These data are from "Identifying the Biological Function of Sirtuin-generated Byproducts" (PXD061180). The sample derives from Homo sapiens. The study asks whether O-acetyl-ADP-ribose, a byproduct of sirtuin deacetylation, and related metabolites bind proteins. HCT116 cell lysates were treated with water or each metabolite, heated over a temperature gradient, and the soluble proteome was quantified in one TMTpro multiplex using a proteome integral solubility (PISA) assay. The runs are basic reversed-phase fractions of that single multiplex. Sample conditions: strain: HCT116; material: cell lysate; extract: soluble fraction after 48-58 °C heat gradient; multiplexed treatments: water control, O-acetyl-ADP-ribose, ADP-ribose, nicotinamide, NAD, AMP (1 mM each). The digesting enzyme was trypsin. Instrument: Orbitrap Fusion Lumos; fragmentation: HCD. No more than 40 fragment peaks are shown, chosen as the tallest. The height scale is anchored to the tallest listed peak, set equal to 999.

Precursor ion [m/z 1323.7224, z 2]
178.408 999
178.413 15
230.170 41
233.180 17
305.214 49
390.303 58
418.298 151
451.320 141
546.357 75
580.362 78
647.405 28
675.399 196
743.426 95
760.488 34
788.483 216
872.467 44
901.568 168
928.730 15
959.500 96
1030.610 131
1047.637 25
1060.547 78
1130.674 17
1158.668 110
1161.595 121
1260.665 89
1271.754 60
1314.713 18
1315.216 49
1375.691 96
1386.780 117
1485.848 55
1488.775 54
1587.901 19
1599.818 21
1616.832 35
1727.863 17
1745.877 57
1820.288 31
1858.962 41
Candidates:
1. (+304.21)-IQEIIEQLDVTTSEYEK(+304.21) 0.99
Calculated mass: 2645.4297 Da
Backbone bonds with an ion: 16 of 16
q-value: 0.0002
From protein: 60 kDa heat shock protein, mitochondrial (HSPD1, P10809)
Organism: Homo sapiens
Assigned peaks: {"305.214": "intact tag", "390.303": "a1", "418.298": "b1", "451.320": "y1", "546.357": "b2", "580.362": "y2", "647.405": "a3", "675.399": "b3", "743.426": "y3", "760.488": "a4", "788.483": "b4", "872.467": "y4", "901.568": "b5", "959.500": "y5", "1030.610": "b6", "1060.547": "y6", "1130.674": "a7", "1158.668": "b7", "1161.595": "y7", "1260.665": "y8", "1271.754": "b8", "1314.713": "precursor-H2O^2", "1315.216": "precursor-NH3^2", "1375.691": "y9", "1386.780": "b9", "1485.848": "b10", "1488.775": "y10", "1599.818": "y11-NH3", "1616.832": "y11", "1727.863": "y12-H2O", "1745.877": "y12", "1858.962": "y13"}